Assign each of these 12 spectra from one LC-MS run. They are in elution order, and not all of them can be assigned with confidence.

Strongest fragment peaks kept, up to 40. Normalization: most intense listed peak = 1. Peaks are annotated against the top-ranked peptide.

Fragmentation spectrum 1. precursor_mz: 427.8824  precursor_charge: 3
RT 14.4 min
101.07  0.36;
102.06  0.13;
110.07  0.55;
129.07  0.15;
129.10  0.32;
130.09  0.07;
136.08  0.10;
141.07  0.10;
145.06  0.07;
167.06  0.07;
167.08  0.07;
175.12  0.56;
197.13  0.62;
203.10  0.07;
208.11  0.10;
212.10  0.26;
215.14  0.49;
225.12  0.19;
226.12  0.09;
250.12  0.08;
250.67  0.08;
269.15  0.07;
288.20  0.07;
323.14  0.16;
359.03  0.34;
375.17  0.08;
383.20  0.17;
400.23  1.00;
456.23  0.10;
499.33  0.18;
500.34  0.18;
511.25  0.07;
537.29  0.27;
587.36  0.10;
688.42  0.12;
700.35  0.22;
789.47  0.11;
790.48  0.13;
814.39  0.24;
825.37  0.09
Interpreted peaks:
* 175.12 = y1
* 400.23 = y3
* 537.29 = y4
* 269.15 = y4^2+
* 700.35 = y5
* 814.39 = y6
* 456.23 = y7^2+
* 383.20 = y3-NH3
* 225.12 = b2-H2O
* 102.06 = a1
* 215.14 = a2
* 212.10 = int PN
* 226.12 = int QP
* 375.17 = int PNY
* 101.07 = imm. Q
* 110.07 = imm. H
* 136.08 = imm. Y
Rank 1: ELQPNYHPQR
ID confidence: almost certain, 99%
Mods: none | Formula: C56H84N18O17 | Bonds covered: 6 of 9

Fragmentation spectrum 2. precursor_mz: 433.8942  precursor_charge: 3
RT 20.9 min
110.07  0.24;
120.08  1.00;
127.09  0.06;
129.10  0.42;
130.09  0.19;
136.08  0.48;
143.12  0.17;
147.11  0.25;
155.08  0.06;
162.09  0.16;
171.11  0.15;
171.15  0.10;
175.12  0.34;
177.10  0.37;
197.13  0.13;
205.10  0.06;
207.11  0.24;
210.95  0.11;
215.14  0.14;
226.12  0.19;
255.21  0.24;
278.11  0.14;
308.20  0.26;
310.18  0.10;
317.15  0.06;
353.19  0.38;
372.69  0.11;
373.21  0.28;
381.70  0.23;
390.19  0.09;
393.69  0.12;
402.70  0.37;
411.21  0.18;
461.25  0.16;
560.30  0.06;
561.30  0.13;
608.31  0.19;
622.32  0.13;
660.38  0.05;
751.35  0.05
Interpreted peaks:
* 147.11 = y1
* 373.21 = y3
* 129.10 = y1-H2O
* 130.09 = y1-NH3
* 226.12 = b3-H2O
* 110.07 = imm. H
* 120.08 = imm. F
Rank 1: GSVVATQFHPEK
ID confidence: about even, 60%

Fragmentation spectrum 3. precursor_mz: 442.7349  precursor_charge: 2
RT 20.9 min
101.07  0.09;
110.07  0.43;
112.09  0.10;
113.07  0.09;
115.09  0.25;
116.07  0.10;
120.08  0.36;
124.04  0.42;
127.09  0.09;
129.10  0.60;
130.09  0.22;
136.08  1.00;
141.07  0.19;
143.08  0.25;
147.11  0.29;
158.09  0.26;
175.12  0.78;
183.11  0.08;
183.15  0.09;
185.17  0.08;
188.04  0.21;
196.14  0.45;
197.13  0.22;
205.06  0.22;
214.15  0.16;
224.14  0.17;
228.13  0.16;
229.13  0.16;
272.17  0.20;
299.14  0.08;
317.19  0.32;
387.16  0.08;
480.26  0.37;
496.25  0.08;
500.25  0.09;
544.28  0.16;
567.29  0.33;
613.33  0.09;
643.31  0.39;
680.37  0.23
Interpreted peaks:
* 175.12 = y1
* 317.19 = y3
* 480.26 = y4
* 643.31 = y5
* 158.09 = y1-NH3
* 229.13 = y2-NH3
* 224.14 = b2-H2O
* 101.07 = a1
* 214.15 = a2
* 112.09 = imm. R-NH3
* 136.08 = imm. Y
Rank 1: QLYYAAR
ID confidence: highly likely, 95%
Mods: none | Formula: C41H61N11O11 | Bonds covered: 4 of 6

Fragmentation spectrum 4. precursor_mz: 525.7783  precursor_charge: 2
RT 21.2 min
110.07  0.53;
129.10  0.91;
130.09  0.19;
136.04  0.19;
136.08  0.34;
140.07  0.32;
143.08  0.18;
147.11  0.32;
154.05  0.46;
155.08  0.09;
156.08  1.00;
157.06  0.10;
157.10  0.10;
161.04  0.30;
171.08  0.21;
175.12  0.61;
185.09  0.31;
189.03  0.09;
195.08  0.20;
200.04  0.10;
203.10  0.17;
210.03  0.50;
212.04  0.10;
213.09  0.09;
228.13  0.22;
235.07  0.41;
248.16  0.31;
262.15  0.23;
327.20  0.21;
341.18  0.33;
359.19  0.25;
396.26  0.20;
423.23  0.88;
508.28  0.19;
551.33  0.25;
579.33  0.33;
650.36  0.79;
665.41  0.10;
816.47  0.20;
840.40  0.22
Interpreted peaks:
* 147.11 = y1
* 248.16 = y2
* 816.47 = y7
* 235.07 = b2
* 129.10 = y1-H2O
* 130.09 = y1-NH3
* 359.19 = y3-H2O
* 171.08 = b2-CH4SO
Rank 1: SM(ox)VQVLETK
ID confidence: highly likely, 90%
Mods: oxidation on M2 | Formula: C44H79N11O16S | Bonds covered: 3 of 8

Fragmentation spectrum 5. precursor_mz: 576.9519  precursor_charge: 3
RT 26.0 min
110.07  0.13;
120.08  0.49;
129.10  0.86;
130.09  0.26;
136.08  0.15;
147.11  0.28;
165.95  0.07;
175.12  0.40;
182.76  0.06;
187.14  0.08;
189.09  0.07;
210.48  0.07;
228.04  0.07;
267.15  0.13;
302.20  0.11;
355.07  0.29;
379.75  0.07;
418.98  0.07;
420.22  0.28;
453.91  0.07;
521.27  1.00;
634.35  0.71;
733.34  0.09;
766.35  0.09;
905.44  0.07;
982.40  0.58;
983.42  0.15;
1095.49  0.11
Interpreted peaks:
* 175.12 = y1
* 521.27 = y5
* 634.35 = y6
* 420.22 = b4
* 766.35 = b8
* 982.40 = b10
* 1095.49 = b11
* 733.34 = b15-H2O^2+
* 189.09 = int TS
* 120.08 = imm. F
Rank 1: KFSGSGSDTDIITSSAR
ID confidence: highly likely, 90%
Mods: none | Formula: C71H117N21O29 | Bonds covered: 6 of 16

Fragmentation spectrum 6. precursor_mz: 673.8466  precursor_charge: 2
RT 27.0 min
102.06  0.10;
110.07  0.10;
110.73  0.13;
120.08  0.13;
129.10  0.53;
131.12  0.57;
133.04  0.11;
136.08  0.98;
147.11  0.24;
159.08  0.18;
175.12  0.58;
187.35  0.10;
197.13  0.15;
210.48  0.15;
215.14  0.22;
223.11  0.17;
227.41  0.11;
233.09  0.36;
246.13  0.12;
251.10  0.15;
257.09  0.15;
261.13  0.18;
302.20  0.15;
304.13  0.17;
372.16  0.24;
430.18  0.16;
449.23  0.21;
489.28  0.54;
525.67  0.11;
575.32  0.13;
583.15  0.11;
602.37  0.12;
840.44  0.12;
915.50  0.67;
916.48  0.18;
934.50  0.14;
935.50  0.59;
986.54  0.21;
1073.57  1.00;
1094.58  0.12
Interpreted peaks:
* 175.12 = y1
* 489.28 = y5
* 602.37 = y6
* 915.50 = y10
* 986.54 = y11
* 1073.57 = y12
* 246.13 = a2
* 133.04 = imm. C(cam)
Rank 1: IC(cam)SAGGQAIGLSGR
ID confidence: highly likely, 90%
Mods: carbamidomethylation on C2 | Formula: C54H95N19O19S | Bonds covered: 6 of 13

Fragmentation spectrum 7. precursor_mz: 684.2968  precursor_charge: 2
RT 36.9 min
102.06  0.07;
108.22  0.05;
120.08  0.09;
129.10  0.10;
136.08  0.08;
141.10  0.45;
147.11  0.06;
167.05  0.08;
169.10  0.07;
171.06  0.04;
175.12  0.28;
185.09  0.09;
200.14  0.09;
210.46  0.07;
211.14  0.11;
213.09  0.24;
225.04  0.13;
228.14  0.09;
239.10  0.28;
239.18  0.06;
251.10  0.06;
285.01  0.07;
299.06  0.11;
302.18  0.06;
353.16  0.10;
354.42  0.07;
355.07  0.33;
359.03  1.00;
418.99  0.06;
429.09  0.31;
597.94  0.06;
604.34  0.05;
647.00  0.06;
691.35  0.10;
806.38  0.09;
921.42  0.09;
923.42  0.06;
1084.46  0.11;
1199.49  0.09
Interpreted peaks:
* 175.12 = y1
* 691.35 = y5
* 806.38 = y6
* 921.42 = y7
* 1084.46 = y8
* 1199.49 = y9
* 169.10 = b2
* 141.10 = a2
* 136.08 = imm. Y
Rank 1: APDYDDWTTQR
ID confidence: almost certain, 99%
Mods: none | Formula: C59H82N16O22 | Bonds covered: 6 of 10

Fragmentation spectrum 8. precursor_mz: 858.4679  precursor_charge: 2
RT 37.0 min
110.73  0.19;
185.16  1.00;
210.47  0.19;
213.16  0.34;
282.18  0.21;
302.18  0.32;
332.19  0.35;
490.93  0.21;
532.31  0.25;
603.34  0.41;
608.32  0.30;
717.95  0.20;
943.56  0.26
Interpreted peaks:
* 332.19 = y3
* 532.31 = y5
* 603.34 = y6
* 943.56 = y10
* 213.16 = b2
* 282.18 = b3-H2O
* 185.16 = a2
Rank 1: VISSSGGNAGLAVATVGQK
ID confidence: highly likely, 90%
Mods: none | Formula: C72H126N22O26 | Bonds covered: 5 of 18

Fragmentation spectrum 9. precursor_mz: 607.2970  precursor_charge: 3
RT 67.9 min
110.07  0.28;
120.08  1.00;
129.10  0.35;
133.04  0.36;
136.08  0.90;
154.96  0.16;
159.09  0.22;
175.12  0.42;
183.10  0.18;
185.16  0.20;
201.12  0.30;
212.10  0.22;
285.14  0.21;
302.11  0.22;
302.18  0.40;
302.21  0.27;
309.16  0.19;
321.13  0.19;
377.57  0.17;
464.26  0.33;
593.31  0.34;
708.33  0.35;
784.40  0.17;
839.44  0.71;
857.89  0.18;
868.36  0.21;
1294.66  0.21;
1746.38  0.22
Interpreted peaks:
* 175.12 = y1
* 464.26 = y4
* 593.31 = y5
* 708.33 = y6
* 868.36 = y7
* 839.44 = b7
* 185.16 = a2
* 285.14 = int FH
* 110.07 = imm. H
* 120.08 = imm. F
* 133.04 = imm. C(cam)
Rank 1: LVFHQVDIC(cam)DEAAFR
ID confidence: highly likely, 90%
Mods: carbamidomethylation on C9 | Formula: C81H122N22O24S | Bonds covered: 6 of 14

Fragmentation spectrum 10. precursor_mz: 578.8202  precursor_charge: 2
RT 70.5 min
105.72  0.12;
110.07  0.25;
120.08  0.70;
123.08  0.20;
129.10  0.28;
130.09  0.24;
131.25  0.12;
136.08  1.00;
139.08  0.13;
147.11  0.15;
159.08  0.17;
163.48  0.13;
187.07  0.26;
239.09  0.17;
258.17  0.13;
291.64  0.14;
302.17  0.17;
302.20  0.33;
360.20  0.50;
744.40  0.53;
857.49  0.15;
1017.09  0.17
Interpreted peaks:
* 360.20 = y3
* 744.40 = y7
* 857.49 = y8
* 187.07 = b2
* 159.08 = a2
Rank 1: EGILGLVDQGR
ID confidence: highly likely, 90%
Mods: none | Formula: C49H85N15O17 | Bonds covered: 4 of 10

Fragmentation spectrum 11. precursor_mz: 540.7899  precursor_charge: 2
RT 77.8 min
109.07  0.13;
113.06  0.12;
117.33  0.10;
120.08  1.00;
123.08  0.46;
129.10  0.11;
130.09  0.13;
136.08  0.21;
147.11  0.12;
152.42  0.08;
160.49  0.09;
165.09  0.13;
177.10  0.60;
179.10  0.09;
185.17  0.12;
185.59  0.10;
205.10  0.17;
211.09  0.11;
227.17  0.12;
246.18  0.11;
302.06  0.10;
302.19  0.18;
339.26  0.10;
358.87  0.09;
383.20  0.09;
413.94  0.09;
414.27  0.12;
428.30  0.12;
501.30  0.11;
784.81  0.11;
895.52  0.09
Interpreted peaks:
* 147.11 = y1
* 246.18 = y2
* 414.27 = y4
* 501.30 = y5
* 205.10 = b2
* 129.10 = y1-H2O
* 130.09 = y1-NH3
* 177.10 = a2
* 120.08 = imm. F
Rank 1: GFDLFSPAVK
ID confidence: almost certain, 99%
Mods: none | Formula: C52H77N11O14 | Bonds covered: 5 of 9

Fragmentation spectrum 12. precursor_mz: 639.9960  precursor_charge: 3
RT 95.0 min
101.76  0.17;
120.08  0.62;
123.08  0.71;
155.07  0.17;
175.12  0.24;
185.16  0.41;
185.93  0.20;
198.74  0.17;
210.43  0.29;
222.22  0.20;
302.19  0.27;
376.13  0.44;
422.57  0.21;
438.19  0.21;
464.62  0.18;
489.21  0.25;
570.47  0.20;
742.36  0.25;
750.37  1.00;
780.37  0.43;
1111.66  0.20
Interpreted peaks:
* 175.12 = y1
* 750.37 = y6
* 376.13 = b3
* 489.21 = b4
* 742.36 = b7
* 120.08 = imm. F
Rank 1: NM(ox)NLPGVVVDLPTFTER
ID confidence: highly likely, 90%
Mods: oxidation on M2 | Formula: C84H136N22O27S | Bonds covered: 5 of 16

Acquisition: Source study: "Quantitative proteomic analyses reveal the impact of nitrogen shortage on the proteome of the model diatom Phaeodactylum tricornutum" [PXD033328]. Sample species: Phaeodactylum tricornutum. Experimental condition: strain: Pt1 CCMP2561; material: cells; time: 7 days. Cleaved with trypsin. Instrument: Q Exactive HF; fragmentation: HCD.